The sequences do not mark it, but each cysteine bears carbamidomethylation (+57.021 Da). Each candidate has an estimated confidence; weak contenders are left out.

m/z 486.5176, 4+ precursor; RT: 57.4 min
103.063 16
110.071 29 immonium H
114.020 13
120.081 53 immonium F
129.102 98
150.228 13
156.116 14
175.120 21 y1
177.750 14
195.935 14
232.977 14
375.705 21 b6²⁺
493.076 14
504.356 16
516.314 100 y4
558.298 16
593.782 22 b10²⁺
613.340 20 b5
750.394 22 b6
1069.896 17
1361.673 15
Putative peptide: (+26.02)-VRFPSHFSSDLKDLLR
How sure: 0.35
Precursor neutral mass: 1942.041 Da

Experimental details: The biological material was derived from Homo sapiens. Recorded for this sample: run type: fraction series; material: kidney cortex biopsy, pooled; fraction: gel slice 15. The protein sample was treated with trypsin for digestion. The instrument in this experiment was Q Exactive HF.